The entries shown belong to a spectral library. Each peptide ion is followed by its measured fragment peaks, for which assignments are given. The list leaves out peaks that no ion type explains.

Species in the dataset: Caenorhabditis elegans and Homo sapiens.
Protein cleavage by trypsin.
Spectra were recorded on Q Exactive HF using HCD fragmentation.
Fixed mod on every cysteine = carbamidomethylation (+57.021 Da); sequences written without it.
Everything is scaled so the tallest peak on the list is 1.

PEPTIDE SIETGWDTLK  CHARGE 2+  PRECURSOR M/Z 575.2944
84.05/0.050 (imm. E-H2O)
84.08/0.077 (imm. K-NH3)
86.10/0.479 (imm. L/I)
102.06/0.074 (imm. E)
129.10/0.101 (y1-H2O)
130.09/0.073 (y1-NH3)
147.11/0.145 (y1)
159.08/0.034 (int TG)
159.09/0.055 (imm. W)
173.13/1.000 (a2)
187.14/0.027 (int TL-CO)
201.12/0.246 (b2)
215.14/0.048 (int TL)
243.13/0.026 (int IE)
260.20/0.044 (y2)
361.24/0.068 (y3)
460.18/0.030 (int TGWD)
476.27/0.063 (y4)
719.37/0.071 (y6)
820.42/0.095 (y7)
949.46/0.130 (y8)
How sure: confident, 99%